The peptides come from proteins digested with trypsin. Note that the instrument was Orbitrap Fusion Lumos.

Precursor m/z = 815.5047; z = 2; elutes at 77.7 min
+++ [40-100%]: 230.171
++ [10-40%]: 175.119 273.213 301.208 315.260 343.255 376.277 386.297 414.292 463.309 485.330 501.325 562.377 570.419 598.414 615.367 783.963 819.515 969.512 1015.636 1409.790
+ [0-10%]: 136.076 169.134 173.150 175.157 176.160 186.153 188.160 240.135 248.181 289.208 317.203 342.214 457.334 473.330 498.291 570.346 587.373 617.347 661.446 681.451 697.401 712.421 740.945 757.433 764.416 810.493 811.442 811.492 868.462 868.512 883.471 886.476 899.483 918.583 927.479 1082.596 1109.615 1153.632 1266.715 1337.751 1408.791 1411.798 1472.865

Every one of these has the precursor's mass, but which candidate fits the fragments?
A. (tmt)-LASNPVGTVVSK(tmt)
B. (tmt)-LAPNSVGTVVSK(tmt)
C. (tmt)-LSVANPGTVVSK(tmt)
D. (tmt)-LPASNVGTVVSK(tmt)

Best fit: A
The b and y ions that match come to 14 for A, 11 for B, 8 for C and 10 for D.

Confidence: secure
What each peak is: 230.171 whole tag, 315.260 a1+, 343.255 b1+, 376.277 y1+, 386.297 a2+, 414.292 b2+, 463.309 y2+, 473.330 a3+, 501.325 b3+, 562.377 y3+, 587.373 a4+, 615.367 b4+, 661.446 y4+, 712.421 b5+, 811.492 b6+, 819.515 y6+, 868.512 b7+, 918.583 y7+, 1015.636 y8+